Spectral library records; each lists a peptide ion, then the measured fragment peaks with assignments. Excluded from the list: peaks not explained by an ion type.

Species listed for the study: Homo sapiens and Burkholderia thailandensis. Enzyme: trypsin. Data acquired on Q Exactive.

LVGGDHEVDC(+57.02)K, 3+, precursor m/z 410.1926
```
- 102.055[4%] [imm. E]
- 110.072[23%] [imm. H]
- 129.102[51%] [y1-H2O+]
- 130.086[18%] [y1-NH3+]
- 133.043[8%] [imm. C(cam)]
- 147.113[26%] [y1+]
- 157.097[4%] [internal VG]
- 185.165[95%] [a2+]
- 213.160[18%] [b2+]
- 267.110[5%] [internal HE]
- 289.134[10%] [y2-H2O+]
- 290.117[12%] [y2-NH3+]
- 307.143[100%] [y2+]
- 367.137[13%] [internal GGDH]
- 394.173[14%] [y6++]
- 422.171[11%] [y3+]
- 451.688[4%] [y7++]
- 480.199[5%] [y8++]
- 480.703[5%] [y8++ isotope]
- 481.205[12%] [internal DHEV]
- 499.702[6%] [y9-H2O++]
- 508.709[74%] [y9++]
- 521.239[12%] [y4+]
- 558.243[17%] [y10++]
- 650.282[13%] [y5+]
- 787.335[6%] [y6+]
```
Confidence in the match: secure

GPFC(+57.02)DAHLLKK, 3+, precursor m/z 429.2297
```
- 110.072[25%] [imm. H]
- 120.081[59%] [imm. F]
- 127.087[100%] [a2+]
- 129.102[73%] [y1-H2O+]
- 130.086[25%] [y1-NH3+]
- 147.113[29%] [y1+]
- 155.082[49%] [b2+]
- 209.103[8%] [internal AH]
- 275.208[13%] [y2+]
- 308.106[7%] [internal FC(+57.02)]
- 324.130[7%] [internal DAH]
- 355.239[20%] [y6++]
- 388.292[9%] [y3+]
- 410.223[15%] [y10+++]
- 484.258[8%] [y8-NH3++]
- 492.768[32%] [y8++]
- 501.377[13%] [y4+]
- 520.185[7%] [internal PFC(+57.02)D]
- 566.303[46%] [y9++]
- 638.436[7%] [y5+]
- 709.473[8%] [y6+]
- 824.499[17%] [y7+]
```
Confidence in the match: secure

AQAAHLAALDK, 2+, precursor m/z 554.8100
```
- 110.072[39%] [imm. H]
- 129.102[71%] [y1-H2O+]
- 130.087[47%] [y1-NH3+]
- 147.113[81%] [y1+]
- 183.077[48%] [b2-NH3+]
- 200.103[100%] [b2+]
- 262.141[35%] [y2+]
- 271.140[50%] [b3+]
- 280.140[15%] [internal AAH]
- 322.187[14%] [internal AHL]
- 384.223[33%] [y7++]
- 393.225[20%] [internal AAHL]
- 446.258[11%] [y4+]
- 455.262[22%] [y9++]
- 479.236[12%] [b5+]
- 510.283[22%] [y10-H2O++]
- 510.781[26%] [y10-NH3++]
- 517.299[33%] [y5+]
- 592.320[14%] [b6+]
- 630.377[29%] [y6+]
- 663.358[12%] [b7+]
- 734.390[23%] [b8+]
- 767.439[45%] [y7+]
- 838.474[16%] [y8+]
- 909.518[57%] [y9+]
```
Confidence in the match: secure

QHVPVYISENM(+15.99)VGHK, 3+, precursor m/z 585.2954
```
- 102.055[7%] [imm. E]
- 110.072[17%] [imm. H]
- 130.086[5%] [y1-NH3+]
- 136.076[100%] [imm. Y]
- 147.113[7%] [y1+]
- 169.134[31%] [internal VP-CO]
- 189.087[6%] [internal SE-CO]
- 195.088[8%] [internal GH]
- 197.129[29%] [internal VP]
- 217.082[7%] [internal SE]
- 237.134[5%] [internal HV]
- 248.114[26%] [b2-H2O+]
- 249.098[76%] [b2-NH3+]
- 266.126[26%] [b2+]
- 266.161[5%] [y2-H2O+]
- 284.171[9%] [y2+]
- 341.193[25%] [y3+]
- 347.183[29%] [b3-H2O+]
- 348.165[34%] [b3-NH3+]
- 351.173[6%] [y6++]
- 360.192[25%] [internal PVY]
- 365.193[53%] [b3+]
- 427.211[5%] [y8-CH4SO++]
- 440.262[12%] [y4+]
- 445.223[5%] [b4-NH3+]
- 459.209[16%] [y8++]
- 473.279[5%] [internal PVYI]
- 515.751[7%] [y9++]
- 543.304[32%] [b5-H2O+]
- 544.290[35%] [b5-NH3+]
- 561.314[24%] [b5+]
- 579.292[5%] [prec-H2O+++]
- 579.621[6%] [prec-NH3+++]
- 579.954[10%] [prec-NH3+++ isotope]
- 587.293[6%] [y5+]
- 597.283[6%] [y10++]
- 637.342[12%] [y6-CH4SO+]
- 695.345[15%] [y12++]
- 701.339[20%] [y6+]
- 706.367[30%] [b6-H2O+]
- 724.378[32%] [b6+]
- 766.385[10%] [y7-CH4SO+]
- 830.383[16%] [y7+]
- 853.416[43%] [y8-CH4SO+]
- 899.407[9%] [y8-H2O+]
- 917.415[64%] [y8+]
- 966.505[8%] [y9-CH4SO+]
- 1030.495[16%] [y9+]
- 1129.561[8%] [y10-CH4SO+]
- 1193.564[9%] [y10+]
```
Confidence in the match: secure